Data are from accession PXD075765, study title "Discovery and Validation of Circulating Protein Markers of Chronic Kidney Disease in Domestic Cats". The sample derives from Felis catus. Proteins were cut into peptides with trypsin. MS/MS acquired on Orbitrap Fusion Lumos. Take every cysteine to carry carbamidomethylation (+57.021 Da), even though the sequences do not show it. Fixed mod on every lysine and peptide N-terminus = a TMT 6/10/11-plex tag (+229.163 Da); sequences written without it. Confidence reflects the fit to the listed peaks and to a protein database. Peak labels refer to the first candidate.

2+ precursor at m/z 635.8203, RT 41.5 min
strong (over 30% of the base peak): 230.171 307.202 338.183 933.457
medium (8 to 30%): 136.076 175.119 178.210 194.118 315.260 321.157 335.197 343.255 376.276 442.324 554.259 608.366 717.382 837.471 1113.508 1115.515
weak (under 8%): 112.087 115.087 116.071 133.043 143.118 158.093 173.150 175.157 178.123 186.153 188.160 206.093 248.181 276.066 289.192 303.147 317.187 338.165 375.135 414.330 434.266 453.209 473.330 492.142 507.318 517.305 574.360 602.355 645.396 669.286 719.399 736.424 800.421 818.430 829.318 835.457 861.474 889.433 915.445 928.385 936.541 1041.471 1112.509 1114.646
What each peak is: 112.087 imm(R-NH3); 133.043 imm(C(cam)); 136.076 imm(Y); 158.093 y1-NH3+; 175.119 y1+; 230.171 intact tag; 276.066 internal-CD; 315.260 a1+; 321.157 y2-NH3+; 338.183 y2+; 343.255 b1+; 375.135 internal-VCD; 414.330 a2+; 442.324 b2+; 453.209 y3+; 492.142 internal-CDTD; 554.259 y4+; 574.360 a3+; 602.355 b3+; 669.286 y5+; 717.382 b4+; 800.421 b5-H2O+; 818.430 b5+; 829.318 y6+; 915.445 b6-H2O+; 928.385 y7+; 933.457 b6+
Leading candidate: IVCDTDYR 99%
Chemical formula: C51[13C]4H88N13[15N]O18S | Monoisotopic mass: 1269.6226 Da | Precursor error: +2.7 ppm | Cleavages seen: 7 of 7 | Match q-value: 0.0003 | Species: Felis catus | Stretches of unproven order: none